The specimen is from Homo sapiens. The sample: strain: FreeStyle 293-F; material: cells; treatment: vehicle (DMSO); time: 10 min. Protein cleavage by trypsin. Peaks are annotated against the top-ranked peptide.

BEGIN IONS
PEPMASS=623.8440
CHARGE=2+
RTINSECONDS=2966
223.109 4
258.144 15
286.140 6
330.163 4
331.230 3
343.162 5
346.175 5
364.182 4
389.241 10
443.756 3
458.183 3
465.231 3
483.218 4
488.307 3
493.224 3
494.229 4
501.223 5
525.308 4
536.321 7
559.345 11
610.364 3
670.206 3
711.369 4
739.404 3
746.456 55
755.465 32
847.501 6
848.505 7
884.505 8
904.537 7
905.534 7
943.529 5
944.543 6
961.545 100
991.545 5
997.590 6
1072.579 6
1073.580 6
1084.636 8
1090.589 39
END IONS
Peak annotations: a_2 258.144, b_2 286.140, b_3 343.162, y_8-18(2+) 443.756, b_5-18 483.218, b_5 501.223, y_4 536.321, b_7 711.369, y_6 746.456, y_7 847.501, y_7+i 848.505, y_8 904.537, y_8+i 905.534, y_9-18 943.529, y_9 961.545, b_10 1072.579, y_10-17 1073.580, y_10 1090.589
Best match: [Carbamidomethyl]-VEGGTPLFTLR (confidence 85%)
Mods: carbamidomethylation on the N-terminus | Intensity explained: 68% | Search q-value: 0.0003 | Source protein: Dihydrolipoyllysine-residue succinyltransferase component of 2-oxoglutarate dehydrogenase complex, mitochondrial (DLST, P36957) | Location: 134-144